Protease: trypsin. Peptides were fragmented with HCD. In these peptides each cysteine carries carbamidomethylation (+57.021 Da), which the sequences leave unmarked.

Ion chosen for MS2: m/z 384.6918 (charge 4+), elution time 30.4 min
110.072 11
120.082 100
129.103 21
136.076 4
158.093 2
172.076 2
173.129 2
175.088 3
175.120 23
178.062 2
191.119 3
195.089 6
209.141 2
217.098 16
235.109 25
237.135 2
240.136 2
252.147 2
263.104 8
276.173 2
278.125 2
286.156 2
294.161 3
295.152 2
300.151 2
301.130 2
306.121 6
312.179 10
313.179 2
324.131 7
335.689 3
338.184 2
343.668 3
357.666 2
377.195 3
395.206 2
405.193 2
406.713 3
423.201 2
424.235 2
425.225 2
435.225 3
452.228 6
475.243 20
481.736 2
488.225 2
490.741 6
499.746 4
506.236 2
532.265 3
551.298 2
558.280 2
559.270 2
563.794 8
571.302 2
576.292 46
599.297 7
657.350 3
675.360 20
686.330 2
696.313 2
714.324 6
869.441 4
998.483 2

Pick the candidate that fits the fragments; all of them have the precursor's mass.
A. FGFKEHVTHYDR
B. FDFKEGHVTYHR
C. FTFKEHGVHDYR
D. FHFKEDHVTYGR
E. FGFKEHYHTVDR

Option B, FDFKEGHVTYHR.

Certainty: near certain
Annotated peaks:
175.120,y1
312.179,y2
475.243,y3
576.292,y4
675.360,y5
338.184,y5(2+)
406.713,y6(2+)
869.441,y7
435.225,y7(2+)
998.483,y8
499.746,y8(2+)
563.794,y9(2+)
425.225,y10(3+)
263.104,b2
158.093,y1-NH3
295.152,y2-NH3
558.280,y4-H2O
559.270,y4-NH3
657.350,y5-H2O
490.741,y8-H2O(2+)
686.330,y11-NH3(2+)
235.109,a2
195.089,int GH
209.141,int HV-CO
237.135,int HV
276.173,int FK
301.130,int YH
306.121,int EGH-H2O
324.131,int EGH
395.206,int GHVT
423.201,int EGHV
452.228,int KEGH
110.072,imm. H
120.082,imm. F
136.076,imm. Y